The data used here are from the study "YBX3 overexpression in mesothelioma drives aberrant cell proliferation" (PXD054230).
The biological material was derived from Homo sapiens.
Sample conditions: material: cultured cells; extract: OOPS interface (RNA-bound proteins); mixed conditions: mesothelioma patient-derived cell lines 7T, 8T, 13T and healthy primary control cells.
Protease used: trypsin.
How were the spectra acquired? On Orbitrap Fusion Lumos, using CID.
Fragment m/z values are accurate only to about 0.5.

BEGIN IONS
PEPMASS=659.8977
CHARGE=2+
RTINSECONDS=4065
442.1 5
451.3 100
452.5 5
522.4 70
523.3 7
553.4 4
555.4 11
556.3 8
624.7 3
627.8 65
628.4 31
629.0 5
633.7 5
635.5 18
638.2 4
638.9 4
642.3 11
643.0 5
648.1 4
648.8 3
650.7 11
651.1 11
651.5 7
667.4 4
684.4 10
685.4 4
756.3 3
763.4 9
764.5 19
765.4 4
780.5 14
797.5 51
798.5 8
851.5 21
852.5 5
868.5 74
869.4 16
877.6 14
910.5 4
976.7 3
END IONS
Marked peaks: 442.1 b4 | 451.3 y1 | 452.5 y1 13C | 522.4 y2 | 523.3 y2 13C | 553.4 y7(2+) | 555.4 b5 | 635.5 y3 | 651.1 precursor-H2O(2+) | 667.4 b6-NH3 | 684.4 b6 | 685.4 b6 13C | 764.5 y4 | 765.4 y4 13C | 780.5 b7-NH3 | 797.5 b7 | 798.5 b7 13C | 851.5 b8-NH3 | 852.5 b8-NH3 13C | 868.5 b8 | 869.4 b8 13C | 877.6 y5 | 976.7 y6
Proposed peptide: NVEVIELAK(tmtpro) (secure)
Mods: a TMTpro tag on K9; Formula: C53[13C]7H104N12[15N]2O18; Precursor error: -1.5 ppm; Intensity explained: 73%; Backbone bonds with an ion: 7 of 8; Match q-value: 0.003; Protein match: AP-3 complex subunit beta-1 (AP3B1, O00203); Protein positions: 650-658; Order taken from the database: N1-V2